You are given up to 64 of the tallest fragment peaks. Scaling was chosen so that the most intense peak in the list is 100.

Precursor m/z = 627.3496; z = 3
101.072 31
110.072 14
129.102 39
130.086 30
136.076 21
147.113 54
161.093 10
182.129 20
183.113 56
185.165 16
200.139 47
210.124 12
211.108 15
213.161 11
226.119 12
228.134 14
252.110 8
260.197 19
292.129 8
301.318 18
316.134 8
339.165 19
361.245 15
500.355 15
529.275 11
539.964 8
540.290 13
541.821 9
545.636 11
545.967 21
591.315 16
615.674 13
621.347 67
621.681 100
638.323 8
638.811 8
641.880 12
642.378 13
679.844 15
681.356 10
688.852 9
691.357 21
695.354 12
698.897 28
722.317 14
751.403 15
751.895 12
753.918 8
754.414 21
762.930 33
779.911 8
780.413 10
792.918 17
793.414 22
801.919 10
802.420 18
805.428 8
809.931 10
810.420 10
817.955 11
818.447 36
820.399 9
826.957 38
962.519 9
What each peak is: precursor-NH3^3+ at 621.681 | precursor-H2O^3+ at 621.347 | y1 at 147.113 | a2 at 200.139 | y1-H2O at 129.102 | y14^2+ at 826.957 | y14-NH3^2+ at 818.447 | y13^2+ at 762.930 | a1 at 101.072 | y1-NH3 at 130.086 | y12^2+ at 698.897 | y13-NH3^2+ at 754.414 | y2 at 260.197 | b3-NH3 at 339.165 | b14-NH3^2+ at 802.420 | y3 at 361.245 | b13-H2O^2+ at 751.403 | b2-NH3 at 211.108 | b2 at 228.134 | Imm-H at 110.072 | y11^2+ isotope at 642.378 | b12-NH3^2+ at 695.354 | y11^2+ at 641.880 | b2-H2O at 210.124 | b13-NH3^2+ at 751.895 | y14-H2O^2+ at 817.955 | b14-H2O^2+ at 801.919 | y9^2+ at 541.821 | y13-H2O^2+ at 753.918 | b11-NH3^2+ at 638.811
ID: QVQQNSLHRDSLLTLK (confident, 99%)
Elemental formula: C80H138N26O26
Precursor mass error: -0.3 ppm
Share of listed intensity explained: 62%
Cleavages seen: 8 of 15
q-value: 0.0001
Source protein: Intersectin-1 (Itsn1, Q9Z0R4)
Residues: 553-568

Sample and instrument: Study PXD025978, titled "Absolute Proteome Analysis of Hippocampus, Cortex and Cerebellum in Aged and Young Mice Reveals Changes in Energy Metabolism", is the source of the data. This sample is of Mus musculus origin. Conditions of this sample: strain: C57BL/10J; extract: SDS lysate, MED FASP LysC and trypsin digest. Protease: trypsin. MS/MS on Q Exactive HF, fragmentation by HCD.